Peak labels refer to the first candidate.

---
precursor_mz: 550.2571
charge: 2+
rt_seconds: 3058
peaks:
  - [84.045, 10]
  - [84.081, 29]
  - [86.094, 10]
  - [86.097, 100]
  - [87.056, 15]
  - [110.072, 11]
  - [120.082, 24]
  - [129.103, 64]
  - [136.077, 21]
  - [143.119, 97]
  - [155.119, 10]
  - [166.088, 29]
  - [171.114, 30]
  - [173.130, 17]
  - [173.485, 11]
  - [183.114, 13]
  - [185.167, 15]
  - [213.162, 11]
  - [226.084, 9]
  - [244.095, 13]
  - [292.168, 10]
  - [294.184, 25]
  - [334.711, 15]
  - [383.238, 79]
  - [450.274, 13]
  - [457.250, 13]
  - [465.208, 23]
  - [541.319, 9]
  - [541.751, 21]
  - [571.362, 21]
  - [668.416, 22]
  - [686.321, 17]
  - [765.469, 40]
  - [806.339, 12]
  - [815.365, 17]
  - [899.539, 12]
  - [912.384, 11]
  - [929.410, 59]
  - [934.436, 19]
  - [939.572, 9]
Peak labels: {"166.088": "y1", "294.184": "y2", "457.250": "y3", "686.321": "y5", "815.365": "y6", "929.410": "y7", "465.208": "y7^2", "171.114": "b2", "806.339": "b7", "934.436": "b8", "912.384": "y7-NH3", "143.119": "a2", "541.751": "precursor-NH3^2", "226.084": "int NE-H2O", "244.095": "int NE", "292.168": "int YK", "84.045": "imm E-H2O", "84.081": "imm K-NH3", "86.097": "imm L/I", "87.056": "imm N", "120.082": "imm F", "136.077": "imm Y"}
Possible identities: {"GLNENDYKF": "99%"}
Modifications: none
Theoretical neutral mass: 1098.4982 Da
Cleavages seen: 6 of 8
Neutral mass: 1098.500 Da
Stretches of unproven order: G1-L2, N5-D6

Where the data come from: Sample species: Homo sapiens. Sample details: run type: fraction series; strain: SK-N-MC expressing HLA-A*02:01; material: cells; health: Ewing sarcoma; treatment: interferon gamma; dose: 100 IU/mL; time: 24 h; extract: HLA class I peptides (bb7.2 immunoprecipitation); fraction: 7. No protease digestion was performed before the peptides were measured. Instrument: Orbitrap Fusion (fragmentation by HCD).